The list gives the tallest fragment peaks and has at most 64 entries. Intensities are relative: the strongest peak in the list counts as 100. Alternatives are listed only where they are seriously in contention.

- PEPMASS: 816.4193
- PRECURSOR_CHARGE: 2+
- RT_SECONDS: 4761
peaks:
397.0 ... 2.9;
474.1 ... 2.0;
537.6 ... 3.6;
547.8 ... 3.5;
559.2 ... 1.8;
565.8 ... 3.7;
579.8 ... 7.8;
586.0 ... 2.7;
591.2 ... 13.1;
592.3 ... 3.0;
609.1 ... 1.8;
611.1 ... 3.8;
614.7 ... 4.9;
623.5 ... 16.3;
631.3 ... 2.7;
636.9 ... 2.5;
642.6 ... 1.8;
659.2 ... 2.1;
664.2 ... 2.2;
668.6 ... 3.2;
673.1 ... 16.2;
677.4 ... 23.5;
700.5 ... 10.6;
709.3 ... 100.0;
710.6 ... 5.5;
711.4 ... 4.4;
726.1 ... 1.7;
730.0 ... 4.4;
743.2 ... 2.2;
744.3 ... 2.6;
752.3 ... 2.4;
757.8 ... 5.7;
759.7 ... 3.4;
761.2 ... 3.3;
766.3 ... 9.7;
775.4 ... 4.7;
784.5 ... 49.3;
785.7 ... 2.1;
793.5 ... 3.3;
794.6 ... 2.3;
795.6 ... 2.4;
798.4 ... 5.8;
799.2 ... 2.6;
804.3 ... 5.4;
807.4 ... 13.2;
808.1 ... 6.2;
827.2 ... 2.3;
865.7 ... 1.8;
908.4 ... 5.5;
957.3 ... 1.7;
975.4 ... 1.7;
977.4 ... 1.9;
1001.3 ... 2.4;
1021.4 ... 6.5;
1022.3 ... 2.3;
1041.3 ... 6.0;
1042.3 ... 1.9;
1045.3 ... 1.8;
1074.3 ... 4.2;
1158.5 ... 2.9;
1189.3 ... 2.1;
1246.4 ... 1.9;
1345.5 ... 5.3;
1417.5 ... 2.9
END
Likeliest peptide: (tmt)-FVDGLM(ox)IHSGDPV (near certain)
Mods: a TMT 6/10/11-plex tag on the N-terminus and oxidation on M6 | Chemical formula: C70[13C]4H115N16[15N]O22S | Calculated mass: 1630.8228 Da | Mass error: +0.8 ppm | Protein: Small ribosomal subunit protein uS3 (RPS3, P23396) | Observed mass: 1630.824 Da | Peptide ends: one end was not made by the enzyme | Residues the ladder does not order: F1-D3, G4-L5, G10-D11, P12-V13
Ion assignments:
- y5, 474.1
- y6, 611.1
- y10, 1041.3
- b3, 591.2
- b5, 761.2
- b6, 908.4
- b7, 1021.4
- b8, 1158.5
- b9(2+), 623.5
- b11, 1417.5
- b11(2+), 709.3
- b11-H2O(2+), 700.5
- precursor-H2O(2+), 807.4
- b3 13C, 592.3
- b7 13C, 1022.3
- y10 13C, 1042.3

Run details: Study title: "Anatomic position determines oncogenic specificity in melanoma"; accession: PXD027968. The sample material stems from Homo sapiens. The study asks why CRKL amplification drives acral melanoma and identifies CRKL interaction partners by immunoprecipitation mass spectrometry. A melanoma cell line overexpressing V5-tagged CRKL was compared with one overexpressing untagged CRKL, with anti-V5 pull-downs in replicates combined into one TMT11-plex set. Recorded for this sample: strain: WM3918; material: melanoma cells; genotype: CRKL overexpression; extract: anti-V5 immunoprecipitation; multiplexed groups: V5-tagged CRKL bait (6 replicates) and untagged CRKL control (5 replicates). Digestion enzyme: trypsin. Precursors were fragmented using CID; instrument: Orbitrap Fusion Lumos. The fragment scans are low resolution (about ±0.5 m/z).